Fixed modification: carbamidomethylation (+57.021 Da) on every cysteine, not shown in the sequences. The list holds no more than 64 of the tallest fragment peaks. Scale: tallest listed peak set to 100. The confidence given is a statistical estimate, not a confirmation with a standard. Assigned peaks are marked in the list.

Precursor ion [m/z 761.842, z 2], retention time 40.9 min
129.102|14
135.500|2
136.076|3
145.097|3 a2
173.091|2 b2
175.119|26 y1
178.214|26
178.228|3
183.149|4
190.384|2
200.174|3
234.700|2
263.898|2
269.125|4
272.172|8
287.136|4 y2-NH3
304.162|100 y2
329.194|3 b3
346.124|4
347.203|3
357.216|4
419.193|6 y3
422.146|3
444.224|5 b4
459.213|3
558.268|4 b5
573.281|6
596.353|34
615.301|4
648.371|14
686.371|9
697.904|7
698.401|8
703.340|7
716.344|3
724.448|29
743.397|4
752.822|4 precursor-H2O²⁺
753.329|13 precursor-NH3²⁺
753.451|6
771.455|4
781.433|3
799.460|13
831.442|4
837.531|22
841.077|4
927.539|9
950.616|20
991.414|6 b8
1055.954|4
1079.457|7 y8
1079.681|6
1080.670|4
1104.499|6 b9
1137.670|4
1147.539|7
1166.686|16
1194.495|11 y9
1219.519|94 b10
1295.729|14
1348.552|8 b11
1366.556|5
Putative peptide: ATRDNCCILDER (prob. 99%)
Modified residues: only the fixed ones
Measured neutral mass: 1521.669 Da

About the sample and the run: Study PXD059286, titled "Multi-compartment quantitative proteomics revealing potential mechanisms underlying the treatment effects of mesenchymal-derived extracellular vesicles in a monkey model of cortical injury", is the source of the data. Source organism: Macaca mulatta. Aged female rhesus monkeys received a cortical injury to the hand area of primary motor cortex and were given intravenous vehicle (PBS) or mesenchymal stromal cell-derived extracellular vesicles; brain tissue, CSF and plasma proteomes were profiled over time. These runs are depleted plasma collected 14 days after injury, before the second infusion, from six monkeys. Sample conditions: material: depleted plasma; health: cortical injury of primary motor cortex; time: 14 days after injury (before second infusion). Enzymatic digestion was performed using trypsin. Instrument: Orbitrap Fusion Lumos; fragmentation: HCD.